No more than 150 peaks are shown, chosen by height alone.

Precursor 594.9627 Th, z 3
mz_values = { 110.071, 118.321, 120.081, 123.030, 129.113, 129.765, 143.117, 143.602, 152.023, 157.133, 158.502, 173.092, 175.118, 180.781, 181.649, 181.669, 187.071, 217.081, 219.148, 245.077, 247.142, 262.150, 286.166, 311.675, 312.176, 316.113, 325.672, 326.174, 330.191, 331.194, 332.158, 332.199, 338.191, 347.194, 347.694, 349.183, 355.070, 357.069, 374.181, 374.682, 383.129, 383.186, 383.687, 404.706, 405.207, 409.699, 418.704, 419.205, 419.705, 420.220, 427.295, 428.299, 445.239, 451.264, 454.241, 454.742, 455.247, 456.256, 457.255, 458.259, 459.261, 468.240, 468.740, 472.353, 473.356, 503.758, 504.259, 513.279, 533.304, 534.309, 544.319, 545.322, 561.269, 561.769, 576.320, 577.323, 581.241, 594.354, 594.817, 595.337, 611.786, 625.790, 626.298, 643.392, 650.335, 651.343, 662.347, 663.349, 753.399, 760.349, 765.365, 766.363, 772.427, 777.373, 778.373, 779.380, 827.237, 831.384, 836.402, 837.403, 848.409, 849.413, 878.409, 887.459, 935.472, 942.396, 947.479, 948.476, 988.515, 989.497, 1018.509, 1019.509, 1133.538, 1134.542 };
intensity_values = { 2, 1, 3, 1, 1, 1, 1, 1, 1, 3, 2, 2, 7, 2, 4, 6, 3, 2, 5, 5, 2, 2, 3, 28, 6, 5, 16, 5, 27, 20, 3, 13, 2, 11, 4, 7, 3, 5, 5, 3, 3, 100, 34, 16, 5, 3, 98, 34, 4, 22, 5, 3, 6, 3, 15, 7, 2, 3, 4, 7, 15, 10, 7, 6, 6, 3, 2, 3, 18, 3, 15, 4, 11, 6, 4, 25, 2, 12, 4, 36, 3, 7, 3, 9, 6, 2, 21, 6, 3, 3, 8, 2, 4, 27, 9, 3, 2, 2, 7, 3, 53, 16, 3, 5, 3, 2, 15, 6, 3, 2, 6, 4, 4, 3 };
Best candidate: ALRDGHDAVADEIASSR, probability 99%
Mods: none
Chemical formula: C72H119N25O28
Calculated monoisotopic mass: 1781.8656 Da
Mass error: +0.4 ppm
Explained intensity: 62%
Bonds covered: 13 of 16
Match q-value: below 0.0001
Source protein: 5-methyltetrahydropteroyltriglutamate--homocysteine methyltransferase (metE, P9WK07)
Protein positions: 366-382
Observed mass: 1781.866 Da
Order not shown by the fragments: A1-D4
Annotation: imm. H (110.071); imm. R (129.113); a2 (157.133); y1 (175.118); int DA (187.071); int DE-CO (217.081); int DE (245.077); y2 (262.150); int ADE (316.113); b6++ (325.672); b6++ isotope (326.174); y3-NH3 (332.158); y3 (349.183); b7-H2O++ (374.181); b7-H2O++ isotope (374.682); b7++ (383.186); b7++ isotope (383.687); b8-H2O++ (409.699); b8++ (418.704); b8++ isotope (419.205); b8++ 2nd isotope (419.705); y4 (420.220); b4 (456.256); b9++ (468.240); b9++ isotope (468.740); b10++ (503.758); b10++ isotope (504.259); b5 (513.279); y5 (533.304); y5 isotope (534.309); b11++ (561.269); b11++ isotope (561.769); b12++ (625.790); b12++ isotope (626.298); b6 (650.335); b6 isotope (651.343); y6 (662.347); y6 isotope (663.349); y7-NH3 (760.349); b7 (765.365); b7 isotope (766.363); y7 (777.373); y7 isotope (778.373); y7 2nd isotope (779.380); y8-NH3 (831.384); b8 (836.402); b8 isotope (837.403); y8 (848.409); y8 isotope (849.413); b9 (935.472); y9 (947.479); y9 isotope (948.476); y10 (1018.509); y10 isotope (1019.509); y11 (1133.538); y11 isotope (1134.542)

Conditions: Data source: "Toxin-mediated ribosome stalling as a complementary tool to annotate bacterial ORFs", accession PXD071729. Taxonomy: Mycobacterium tuberculosis H37Rv. Protein cleavage by trypsin. MS used: Orbitrap Eclipse.